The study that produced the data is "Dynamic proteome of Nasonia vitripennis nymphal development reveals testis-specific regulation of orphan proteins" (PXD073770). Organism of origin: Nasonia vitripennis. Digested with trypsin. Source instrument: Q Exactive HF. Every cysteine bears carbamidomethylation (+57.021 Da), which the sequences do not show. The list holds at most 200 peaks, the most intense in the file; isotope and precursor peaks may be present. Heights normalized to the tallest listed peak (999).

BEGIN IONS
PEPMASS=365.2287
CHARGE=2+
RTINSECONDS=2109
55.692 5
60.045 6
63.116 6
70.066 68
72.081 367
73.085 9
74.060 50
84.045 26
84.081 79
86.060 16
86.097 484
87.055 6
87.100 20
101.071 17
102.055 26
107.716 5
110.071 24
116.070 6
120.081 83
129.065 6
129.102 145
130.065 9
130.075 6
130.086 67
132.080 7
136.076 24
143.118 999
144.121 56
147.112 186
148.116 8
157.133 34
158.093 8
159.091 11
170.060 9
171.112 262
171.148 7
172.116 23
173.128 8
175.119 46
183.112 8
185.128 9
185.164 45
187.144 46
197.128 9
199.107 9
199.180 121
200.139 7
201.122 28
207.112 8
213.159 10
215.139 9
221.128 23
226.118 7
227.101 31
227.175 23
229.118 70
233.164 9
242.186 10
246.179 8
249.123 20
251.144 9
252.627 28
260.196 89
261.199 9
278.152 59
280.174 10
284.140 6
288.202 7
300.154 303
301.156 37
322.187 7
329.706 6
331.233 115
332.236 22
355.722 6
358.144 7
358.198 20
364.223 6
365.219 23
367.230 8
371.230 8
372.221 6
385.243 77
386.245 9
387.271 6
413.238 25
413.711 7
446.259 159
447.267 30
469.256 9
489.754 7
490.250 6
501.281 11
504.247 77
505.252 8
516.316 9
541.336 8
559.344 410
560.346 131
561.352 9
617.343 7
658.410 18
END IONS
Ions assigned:
| m/z | ion |
|---|---|
| 147.112 | y1 +K |
| 260.196 | y2 +I |
| 331.233 | y3 +A |
| 446.259 | y4 +D |
| 559.344 | y5 +I |
| 280.174 | y5++ |
| 658.410 | y6 +V |
| 329.706 | y6++ |
| 171.112 | b2 +AV |
| 129.102 | y1-H2O |
| 130.086 | y1-NH3 |
| 242.186 | y2-H2O |
| 541.336 | y5-H2O |
| 143.118 | a2 |
| 157.133 | int AI-CO |
| 185.128 | int AI |
| 185.164 | int VI-CO |
| 201.122 | int ID-CO |
| 213.159 | int VI |
| 229.118 | int ID |
| 300.154 | int IDA |
| 413.238 | int IDAI |
| 72.081 | immonium V |
| 84.081 | immonium K-NH3 |
| 86.097 | immonium L/I |
| 73.085 | immonium V isotope |
| 87.100 | immonium L/I isotope |
| 144.121 | a2 isotope |
| 148.116 | y1 isotope |
| 172.116 | b2 isotope |
| 261.199 | y2 isotope |
| 301.156 | int IDA isotope |
| 332.236 | y3 isotope |
| 447.267 | y4 isotope |
| 560.346 | y5 isotope |
| 561.352 | y5 2nd isotope |
Assignment: AVIDAIK (very high)
Modified residues: none; Formula: C33H60N8O10; Mass error: -0.5 ppm; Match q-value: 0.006; Measured neutral mass: 728.443 Da; Stretches of unproven order: none